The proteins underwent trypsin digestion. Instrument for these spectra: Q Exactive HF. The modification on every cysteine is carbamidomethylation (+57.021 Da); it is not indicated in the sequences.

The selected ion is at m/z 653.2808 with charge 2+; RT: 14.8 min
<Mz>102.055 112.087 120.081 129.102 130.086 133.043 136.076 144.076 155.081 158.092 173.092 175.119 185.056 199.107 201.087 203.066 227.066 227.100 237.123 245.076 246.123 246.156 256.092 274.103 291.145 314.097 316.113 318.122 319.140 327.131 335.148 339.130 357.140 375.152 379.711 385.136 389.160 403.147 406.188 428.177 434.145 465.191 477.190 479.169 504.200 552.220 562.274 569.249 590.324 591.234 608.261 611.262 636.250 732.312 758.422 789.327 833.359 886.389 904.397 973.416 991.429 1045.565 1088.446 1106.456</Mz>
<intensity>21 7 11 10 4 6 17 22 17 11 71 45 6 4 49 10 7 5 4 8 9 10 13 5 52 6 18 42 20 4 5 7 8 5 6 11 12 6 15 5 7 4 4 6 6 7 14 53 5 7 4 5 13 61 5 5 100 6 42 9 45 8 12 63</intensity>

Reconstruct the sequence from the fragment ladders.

Precursor at m/z 653.2808 and 2+, hence neutral mass 1304.547 Da.

Starting from water plus a proton (19.018), the y series reads from the C-terminus:
y1 175.119: +156.101 = R
y2 246.156: +71.037 = A
y3 406.188: +160.032 = C(+57.02)
y4 569.249: +163.061 = Y
y5 732.312: +163.063 = Y
y6 833.359: +101.047 = T
y7 904.397: +71.038 = A
y8 991.429: +87.032 = S
y9 1106.456: +115.027 = D
What is left from the last y ion to MH+: 199.10 = a gap that may be A + Q (this step gives no order)

Result: [199.10 Da]DSATYYCAR, incomplete where a mass is shown.

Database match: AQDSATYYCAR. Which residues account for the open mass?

199.10 Da is AQ, whose residues add up to 199.096.
The whole peptide comes to 1304.546 Da, against 1304.547 measured.

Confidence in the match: 99%
What each peak is: 175.119 is y1, 246.156 is y2, 406.188 is y3, 569.249 is y4, 732.312 is y5, 833.359 is y6, 904.397 is y7, 991.429 is y8, 1106.456 is y9, 158.092 is y1-NH3, 389.160 is y3-NH3, 552.220 is y4-NH3, 886.389 is y7-H2O, 973.416 is y8-H2O, 1088.446 is y9-H2O, 385.136 is b4-NH3, 155.081 is AT-H2O internal, 173.092 is AT internal, 185.056 is DS-H2O internal, 203.066 is DS internal, 256.092 is DSA-H2O internal, 274.103 is DSA internal, 327.131 is YY internal, 375.152 is DSAT internal, 112.087 is Imm-R-NH3, 133.043 is Imm-C(cam), 136.076 is Imm-Y